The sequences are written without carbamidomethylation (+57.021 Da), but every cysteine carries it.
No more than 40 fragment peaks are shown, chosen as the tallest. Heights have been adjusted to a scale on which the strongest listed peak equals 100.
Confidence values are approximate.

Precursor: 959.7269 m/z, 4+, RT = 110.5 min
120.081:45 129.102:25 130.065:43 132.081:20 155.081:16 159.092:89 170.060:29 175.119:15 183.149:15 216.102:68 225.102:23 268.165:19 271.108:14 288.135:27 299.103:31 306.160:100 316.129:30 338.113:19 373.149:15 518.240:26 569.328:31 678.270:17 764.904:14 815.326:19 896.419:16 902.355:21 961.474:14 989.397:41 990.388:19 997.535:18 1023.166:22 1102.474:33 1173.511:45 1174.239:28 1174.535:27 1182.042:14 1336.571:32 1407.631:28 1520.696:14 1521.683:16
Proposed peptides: {"WEGPLSVSVFAATKEEAQLATVLAYALSSHCPDMR at M+1": "90%"}
Modifications: only the fixed ones; Calculated mass: 3833.8757 Da; Explained intensity: 57%; Bonds covered: 15 of 34; Protein match: Beta-1,4-glucuronyltransferase 1 (B4GAT1, O43505); Protein positions: 116-150; Protein's organism: Homo sapiens; Neutral mass: 3834.878 Da (M+1 peak); Order not shown by the fragments: W1-E2, P4-L19, A20-V22, P32-D33
Ions assigned: 175.119 (y1) | 306.160 (y2) | 518.240 (y4) | 678.270 (y5) | 815.326 (y6) | 902.355 (y7) | 989.397 (y8) | 1102.474 (y9) | 1173.511 (y10) | 1336.571 (y11) | 1407.631 (y12) | 1520.696 (y13) | 896.419 (y16 2+) | 316.129 (b2) | 373.149 (b3) | 288.135 (a2) | 155.081 (internal GP) | 268.165 (internal GPL) | 120.081 (immonium F) | 159.092 (immonium W)

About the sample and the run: The biological source of the sample is Homo sapiens. Precursor fragmentation: HCD.